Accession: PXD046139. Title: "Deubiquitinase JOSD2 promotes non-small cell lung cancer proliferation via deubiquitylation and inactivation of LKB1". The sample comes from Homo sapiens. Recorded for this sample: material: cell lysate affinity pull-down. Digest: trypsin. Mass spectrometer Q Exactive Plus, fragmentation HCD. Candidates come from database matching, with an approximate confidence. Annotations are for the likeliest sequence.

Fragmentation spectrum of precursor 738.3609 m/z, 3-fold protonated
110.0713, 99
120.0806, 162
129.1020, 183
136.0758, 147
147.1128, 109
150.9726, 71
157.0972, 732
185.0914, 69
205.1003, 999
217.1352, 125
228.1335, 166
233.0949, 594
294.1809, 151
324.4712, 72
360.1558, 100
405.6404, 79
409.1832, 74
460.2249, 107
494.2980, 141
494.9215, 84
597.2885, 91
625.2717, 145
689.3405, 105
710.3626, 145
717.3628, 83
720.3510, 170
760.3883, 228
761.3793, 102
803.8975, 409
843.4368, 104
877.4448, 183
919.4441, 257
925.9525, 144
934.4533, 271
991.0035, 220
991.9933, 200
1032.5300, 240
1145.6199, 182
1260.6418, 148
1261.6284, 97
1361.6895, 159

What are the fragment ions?
y1 +K = 147.1128; y2 +F = 294.1809; y4 +SL = 494.2980; y7 +C[+57.0215]QH = 919.4441; y8 +L = 1032.5300; y9 +L = 1145.6199; y10 +D = 1260.6418; y11 +T = 1361.6895; y13++ +SA = 760.3883; y14++ +S = 803.8975; y15++ +F = 877.4448; y16++ +N = 934.4533; y17++ +L = 991.0035; b2 +TM = 233.0949; b4 +LN = 460.2249; y1-H2O = 129.1020; y16-NH3++ = 925.9525; a2 = 205.1003; int LN = 228.1335; imm. H = 110.0713; imm. F = 120.0806

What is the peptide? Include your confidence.
TMLNFSSATDLLC[+57.0215]QHSLFK
Match confidence: 0.99
Lower-ranked matches: none close